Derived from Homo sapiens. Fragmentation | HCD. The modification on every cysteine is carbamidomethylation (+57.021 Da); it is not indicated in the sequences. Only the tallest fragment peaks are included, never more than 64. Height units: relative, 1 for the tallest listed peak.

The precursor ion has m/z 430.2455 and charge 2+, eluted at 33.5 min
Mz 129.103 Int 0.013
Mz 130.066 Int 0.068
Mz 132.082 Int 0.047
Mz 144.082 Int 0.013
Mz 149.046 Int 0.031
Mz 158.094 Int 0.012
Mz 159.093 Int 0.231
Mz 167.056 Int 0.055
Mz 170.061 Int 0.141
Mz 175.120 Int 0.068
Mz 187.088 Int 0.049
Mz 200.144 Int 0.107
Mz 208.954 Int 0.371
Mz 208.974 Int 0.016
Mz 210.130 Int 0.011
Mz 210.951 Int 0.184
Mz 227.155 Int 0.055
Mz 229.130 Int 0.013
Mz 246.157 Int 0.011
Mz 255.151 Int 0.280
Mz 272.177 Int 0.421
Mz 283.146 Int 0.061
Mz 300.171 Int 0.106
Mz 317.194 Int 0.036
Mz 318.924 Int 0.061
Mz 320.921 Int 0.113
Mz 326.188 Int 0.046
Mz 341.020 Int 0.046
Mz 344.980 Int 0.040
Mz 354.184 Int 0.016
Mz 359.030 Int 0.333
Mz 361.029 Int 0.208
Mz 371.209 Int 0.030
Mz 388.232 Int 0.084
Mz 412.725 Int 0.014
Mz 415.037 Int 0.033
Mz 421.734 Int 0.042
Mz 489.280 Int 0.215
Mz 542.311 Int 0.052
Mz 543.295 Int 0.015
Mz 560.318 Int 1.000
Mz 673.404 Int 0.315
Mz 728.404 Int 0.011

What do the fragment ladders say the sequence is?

Precursor: m/z 430.2455; charge: 2+; neutral mass: 858.476 Da.

Stepping through the y ions from the C-terminus, beginning from water plus a proton (19.018):
y1 175.120: +156.102 = R
y2 246.157: +71.037 = A
y3 317.194: +71.037 = A
y4 388.232: +71.038 = A
y5 489.280: +101.048 = T
y6 560.318: +71.038 = A
y7 673.404: +113.086 = L/I
Whole peptide (MH+) minus the last y ion: 186.08 = W

b ladder, starting at 1.007 for a proton, read from the N-terminus:
b2 300.171: +299.164 = a gap (could be L/I + W, in either order)
b3 371.209: +71.038 = A
b5 543.295: +172.086 = a gap (could be A + T, in either order)
Last b ion to MH+ minus water: 298.18 = an unread stretch

Answer: the peptide is WLATAAAR, with calculated mass 858.471 Da. The masses do not tell L from I, so that choice is not read from the ladders.

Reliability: 0.99
Ion assignments: y1-NH3 (158.094) | Imm-W (159.093) | y1 (175.120) | y2-NH3 (229.130) | y2 (246.157) | a2 (272.177) | b2 (300.171) | y3 (317.194) | b3 (371.209) | y4 (388.232) | p-NH3²⁺ (421.734) | y5 (489.280) | y6-H2O (542.311) | b5 (543.295) | y6 (560.318) | y7 (673.404)